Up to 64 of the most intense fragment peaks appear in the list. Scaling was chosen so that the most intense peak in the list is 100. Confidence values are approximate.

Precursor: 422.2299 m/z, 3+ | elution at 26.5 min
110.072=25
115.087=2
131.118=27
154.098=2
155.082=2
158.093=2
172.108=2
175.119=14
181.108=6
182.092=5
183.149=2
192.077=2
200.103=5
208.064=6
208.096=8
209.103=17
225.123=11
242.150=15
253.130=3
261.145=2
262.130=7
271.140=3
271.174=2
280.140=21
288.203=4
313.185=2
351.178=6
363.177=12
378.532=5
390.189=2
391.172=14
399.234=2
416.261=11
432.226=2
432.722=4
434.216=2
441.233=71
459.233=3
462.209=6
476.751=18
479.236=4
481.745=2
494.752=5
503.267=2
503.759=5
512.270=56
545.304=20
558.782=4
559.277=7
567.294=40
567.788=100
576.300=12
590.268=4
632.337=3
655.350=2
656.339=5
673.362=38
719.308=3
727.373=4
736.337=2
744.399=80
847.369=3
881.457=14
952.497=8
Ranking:
* LQAAHAQEQIR [secure]
Modifications: none | Chemical formula: C53H89N19O17 | Theoretical neutral mass: 1263.6684 Da | Precursor mass error: -0.4 ppm | Explained intensity: 81% | Bonds covered: 10 of 10 | Neutral mass: 1263.668 Da | Order not fixed by the main ion series: none
Ions assigned: 110.07 -> imm H | 158.09 -> y1-NH3 | 172.11 -> internal QA-CO | 175.12 -> y1 | 181.11 -> internal AH-CO | 200.10 -> internal QA | 209.10 -> internal AH | 225.12 -> b2-NH3 | 242.15 -> b2 | 261.15 -> b5++ | 271.14 -> internal QAA | 271.17 -> y2-NH3 | 280.14 -> internal AAH | 288.20 -> y2 | 313.19 -> b3 | 351.18 -> internal AAHA | 399.23 -> y3-NH3 | 416.26 -> y3 | 432.23 -> y7-H2O++ | 432.72 -> y7-NH3++ | 441.23 -> y7++ | 476.75 -> y8++ | 503.27 -> b5-H2O | 503.76 -> y9-NH3++ | 512.27 -> y9++ | 545.30 -> y4 | 567.29 -> y10-H2O++ | 567.79 -> y10-NH3++ | 576.30 -> y10++ | 655.35 -> y5-H2O | 656.34 -> y5-NH3 | 673.36 -> y5 | 727.37 -> y6-NH3 | 744.40 -> y6 | 881.46 -> y7 | 952.50 -> y8

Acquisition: The biological source of the sample is Homo sapiens. Fragmented using HCD.